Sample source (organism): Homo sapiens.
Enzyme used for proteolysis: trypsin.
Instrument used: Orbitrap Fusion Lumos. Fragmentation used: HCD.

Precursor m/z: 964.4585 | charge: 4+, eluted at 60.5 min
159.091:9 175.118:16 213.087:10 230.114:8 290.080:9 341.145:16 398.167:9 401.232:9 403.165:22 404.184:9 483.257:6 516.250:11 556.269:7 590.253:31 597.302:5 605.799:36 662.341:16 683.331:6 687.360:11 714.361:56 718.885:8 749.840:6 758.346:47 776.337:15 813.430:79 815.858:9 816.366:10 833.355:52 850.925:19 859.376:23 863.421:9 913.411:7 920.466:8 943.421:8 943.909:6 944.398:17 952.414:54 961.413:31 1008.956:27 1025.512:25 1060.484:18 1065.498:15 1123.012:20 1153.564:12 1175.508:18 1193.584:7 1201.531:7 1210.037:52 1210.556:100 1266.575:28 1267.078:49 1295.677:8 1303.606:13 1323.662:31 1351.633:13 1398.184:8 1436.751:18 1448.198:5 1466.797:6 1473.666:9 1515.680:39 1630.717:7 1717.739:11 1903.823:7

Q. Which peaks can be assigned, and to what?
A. imm W 159.09, y1 175.12, int. PD 213.09, int. C[Propionamide]D 290.08, int. PDQ 341.15, int. PDQG 398.17, b3 401.23, int. LC[Propionamide]D 403.17, int. LLC[Propionamide]D 516.25, y5 590.25, b11^2 605.80, b12^2 662.34, b6 714.36, b13^2 718.89, y13-17^2 749.84, y13^2 758.35, y6 776.34, b7 813.43, y14^2 815.86, y14^2 M+1 816.37, y7 833.36, y15^2 859.38, b15^2 863.42, y16-17^2 943.91, y16^2 952.41, y8 961.41, y17^2 1008.96, b9 1025.51, y9 1060.48, y18^2 1065.50, y19^2 1123.01, b10 1153.56, y10 1175.51, y20-17^2 1201.53, y20^2 1210.04, y21^2 1266.58, y21^2 M+1 1267.08, a12 1295.68, y11 1303.61, b12 1323.66, y23^2 1351.63, b24^2 1398.18, b13 1436.75, y13 1515.68, y14 1630.72, y15 1717.74, y16 1903.82

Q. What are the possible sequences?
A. IMRPTDVPDQGLLC[Propionamide]DLLWSDPDKDVQGWGENDR
ID confidence: 0.90